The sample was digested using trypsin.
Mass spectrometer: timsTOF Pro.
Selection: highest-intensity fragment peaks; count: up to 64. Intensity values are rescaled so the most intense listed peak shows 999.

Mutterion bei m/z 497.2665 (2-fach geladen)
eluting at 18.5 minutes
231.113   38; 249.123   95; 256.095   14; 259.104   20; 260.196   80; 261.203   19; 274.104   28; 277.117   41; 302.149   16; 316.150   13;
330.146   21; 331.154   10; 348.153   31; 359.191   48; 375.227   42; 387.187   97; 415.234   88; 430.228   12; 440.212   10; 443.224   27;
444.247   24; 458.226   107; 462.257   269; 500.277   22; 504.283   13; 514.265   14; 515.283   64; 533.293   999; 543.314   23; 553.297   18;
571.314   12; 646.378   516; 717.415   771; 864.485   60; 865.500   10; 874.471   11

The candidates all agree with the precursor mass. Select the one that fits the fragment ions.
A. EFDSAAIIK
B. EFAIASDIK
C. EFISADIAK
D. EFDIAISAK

Choose B, EFAIASDIK. Looking at matched b and y ions, we get 4 for A, 9 for B, 3 for C and 3 for D.

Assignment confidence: 99%
Fragment annotation: 260.196 -> y_2, 375.227 -> y_3, 462.257 -> y_4, 533.293 -> y_5, 646.378 -> y_6, 717.415 -> y_7, 864.485 -> y_8, 277.117 -> b_2, 348.153 -> b_3, 444.247 -> y_4-H2O, 515.283 -> y_5-H2O, 330.146 -> b_3-H2O, 443.224 -> b_4-H2O, 514.265 -> b_5-H2O, 249.123 -> a_2, 256.095 -> internal ASD-H2O, 274.104 -> internal ASD, 316.150 -> internal SDI, 387.187 -> internal IASD